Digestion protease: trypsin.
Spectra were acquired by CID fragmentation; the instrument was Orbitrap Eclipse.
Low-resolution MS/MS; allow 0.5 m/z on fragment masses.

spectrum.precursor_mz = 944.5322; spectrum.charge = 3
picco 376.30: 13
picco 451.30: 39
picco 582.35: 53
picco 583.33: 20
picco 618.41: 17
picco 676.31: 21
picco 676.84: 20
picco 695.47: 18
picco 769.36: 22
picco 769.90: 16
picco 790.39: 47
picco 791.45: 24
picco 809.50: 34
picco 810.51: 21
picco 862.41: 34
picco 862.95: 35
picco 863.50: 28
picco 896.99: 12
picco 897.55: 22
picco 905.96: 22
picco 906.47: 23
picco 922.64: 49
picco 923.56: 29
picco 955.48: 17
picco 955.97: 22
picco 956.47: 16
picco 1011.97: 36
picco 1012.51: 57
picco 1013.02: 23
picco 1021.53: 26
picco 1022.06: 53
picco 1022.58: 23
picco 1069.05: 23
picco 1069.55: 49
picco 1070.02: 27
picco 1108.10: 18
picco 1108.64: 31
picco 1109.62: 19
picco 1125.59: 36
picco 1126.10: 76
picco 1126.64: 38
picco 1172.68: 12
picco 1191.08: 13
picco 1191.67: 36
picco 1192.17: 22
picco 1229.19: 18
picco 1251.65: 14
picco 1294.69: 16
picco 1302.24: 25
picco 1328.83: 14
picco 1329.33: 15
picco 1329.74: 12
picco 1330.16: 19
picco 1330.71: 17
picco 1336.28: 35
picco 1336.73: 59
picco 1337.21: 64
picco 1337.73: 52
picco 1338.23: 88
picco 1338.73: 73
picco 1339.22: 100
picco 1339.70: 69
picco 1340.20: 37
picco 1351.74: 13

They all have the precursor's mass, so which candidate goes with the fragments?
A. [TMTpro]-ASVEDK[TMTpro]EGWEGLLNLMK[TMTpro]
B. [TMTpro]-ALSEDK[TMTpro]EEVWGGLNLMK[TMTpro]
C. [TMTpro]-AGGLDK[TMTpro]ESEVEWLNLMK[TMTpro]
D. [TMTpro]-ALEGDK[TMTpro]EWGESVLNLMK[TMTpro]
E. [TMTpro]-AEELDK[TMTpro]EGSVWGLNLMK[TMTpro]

D: [TMTpro]-ALEGDK[TMTpro]EWGESVLNLMK[TMTpro].

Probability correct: 99%
Fragment ions: b1+ 376.30, y1+ 451.30, y2+ 582.35, y2+ iso1 583.33, b3+ 618.41, b7++ 676.31, y3+ 695.47, b8++ 769.36, b5+ 790.39, y4+ 809.50, y4+ iso1 810.51, b10++ 862.95, b11-H2O++ 896.99, b11++ 906.47, y5+ 922.64, y5+ iso1 923.56, b12++ 955.97, b13++ 1012.51, y12++ 1022.06, b14++ 1069.55, y14++ 1108.10, y7+ 1108.64, y7+ iso1 1109.62, b15++ 1126.10, b16++ 1191.08, y9+ 1294.69, b7+ 1351.74